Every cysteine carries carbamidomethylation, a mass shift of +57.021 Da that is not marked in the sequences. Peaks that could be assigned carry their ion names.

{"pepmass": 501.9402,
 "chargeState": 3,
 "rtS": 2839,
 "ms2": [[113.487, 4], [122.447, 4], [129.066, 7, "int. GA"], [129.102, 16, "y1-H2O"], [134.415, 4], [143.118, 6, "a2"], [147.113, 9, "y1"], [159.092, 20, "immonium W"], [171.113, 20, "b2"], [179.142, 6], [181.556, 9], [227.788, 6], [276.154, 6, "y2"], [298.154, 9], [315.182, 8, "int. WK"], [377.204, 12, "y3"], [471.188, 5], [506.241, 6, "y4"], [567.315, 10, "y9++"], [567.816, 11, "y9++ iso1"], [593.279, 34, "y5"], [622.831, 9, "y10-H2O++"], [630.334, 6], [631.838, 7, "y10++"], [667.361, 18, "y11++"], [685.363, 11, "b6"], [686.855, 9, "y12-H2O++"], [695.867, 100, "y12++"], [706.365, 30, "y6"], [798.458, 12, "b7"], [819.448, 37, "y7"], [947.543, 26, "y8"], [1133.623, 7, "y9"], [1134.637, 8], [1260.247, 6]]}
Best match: LGAEWKLLSETEK (prob. 99%)
Modifications: none
Elemental formula: C68H110N16O22
Protein match: Transcription factor SOX-2 (SOX2, P48431)
Measured neutral mass: 1502.799 Da
Residues the ladder does not order: none

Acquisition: The sample derives from Homo sapiens. Sample details: strain: HAP1; material: cells; genotype: ADO knockout, transfected with JUNB-FLAG plasmid; health: chronic myelogenous leukemia derived cell line; treatment: non-targeting control siRNA; dose: 25 nM siRNA; medium: IMDM; extract: JUNB-FLAG immunoprecipitation (Flag-Trap), Arg-C digest. Instrument used: Orbitrap Eclipse. Fragmentation used: HCD.